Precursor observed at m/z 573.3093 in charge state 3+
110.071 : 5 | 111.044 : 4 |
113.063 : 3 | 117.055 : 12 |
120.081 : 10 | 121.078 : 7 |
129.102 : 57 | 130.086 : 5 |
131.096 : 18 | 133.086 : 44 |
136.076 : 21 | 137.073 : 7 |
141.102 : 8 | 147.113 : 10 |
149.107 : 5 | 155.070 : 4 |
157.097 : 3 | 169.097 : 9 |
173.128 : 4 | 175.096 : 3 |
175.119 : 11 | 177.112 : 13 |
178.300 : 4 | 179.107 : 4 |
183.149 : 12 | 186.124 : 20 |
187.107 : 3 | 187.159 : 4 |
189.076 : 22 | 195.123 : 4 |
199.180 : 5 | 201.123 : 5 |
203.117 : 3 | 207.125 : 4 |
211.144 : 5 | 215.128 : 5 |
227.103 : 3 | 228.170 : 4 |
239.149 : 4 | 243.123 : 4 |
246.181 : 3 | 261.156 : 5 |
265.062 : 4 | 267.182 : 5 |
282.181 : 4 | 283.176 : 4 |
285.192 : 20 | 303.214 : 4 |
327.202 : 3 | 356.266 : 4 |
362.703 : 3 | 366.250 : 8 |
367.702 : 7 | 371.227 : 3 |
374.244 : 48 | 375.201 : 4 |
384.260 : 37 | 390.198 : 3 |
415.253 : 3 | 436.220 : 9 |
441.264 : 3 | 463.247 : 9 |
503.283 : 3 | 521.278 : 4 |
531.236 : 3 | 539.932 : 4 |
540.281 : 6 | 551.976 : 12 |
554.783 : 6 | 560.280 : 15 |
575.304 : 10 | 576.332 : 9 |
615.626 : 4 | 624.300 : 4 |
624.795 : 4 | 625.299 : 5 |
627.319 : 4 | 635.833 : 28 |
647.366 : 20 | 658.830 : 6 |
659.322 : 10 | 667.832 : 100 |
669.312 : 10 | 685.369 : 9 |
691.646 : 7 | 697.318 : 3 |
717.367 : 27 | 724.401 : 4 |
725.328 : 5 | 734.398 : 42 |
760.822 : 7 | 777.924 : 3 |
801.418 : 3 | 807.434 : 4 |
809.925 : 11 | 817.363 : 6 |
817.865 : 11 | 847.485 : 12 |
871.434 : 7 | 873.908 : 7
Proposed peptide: VGKVPENM[Oxidation]LSAIC[Carbamidomethyl]KR - confident
Modifications: oxidation on M8 and carbamidomethylation on C13 | Mass error: +2.7 ppm | Bonds covered: 13 of 14 | Protein: Mitogen-activated protein kinase kinase 1 (MKK1, Q94A06) | Species: Arabidopsis thaliana | Measured neutral mass: 1716.906 Da
Fragment matches: a2 129.102, b2 157.097, int LS-CO 173.128, y1 175.119, int GK 186.124, int LS 201.123, int PE 227.103, int KV 228.170, b3-H2O 267.182, b3 285.192, y2 303.214, a4 356.266, b7²⁺ 362.703, b4-H2O 366.250, y6²⁺ 367.702, b4 384.260, b8²⁺ 436.220, y3 463.247, y13³⁺ 521.278, y14³⁺ 540.281, precursor-CH4SO³⁺ 551.976, y9²⁺ 554.783, y4 576.332, y11-CH4SO²⁺ 635.833, y5 647.366, y11-H2O²⁺ 658.830, y11-NH3²⁺ 659.322, y11²⁺ 667.832, y12-CH4SO²⁺ 685.369, y12²⁺ 717.367, b7 724.401, y6 734.398, y14-CH4SO²⁺ 777.924, y14-NH3²⁺ 801.418, b8-CH4SO 807.434, y14²⁺ 809.925, y7 847.485, b8 871.434

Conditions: Taxonomy: Arabidopsis thaliana. Sample details: material: aerial parts; treatment: wind 4 m/s for 5 min; genotype: MKK1-TurboID transgenic. The instrument was Orbitrap Fusion Lumos.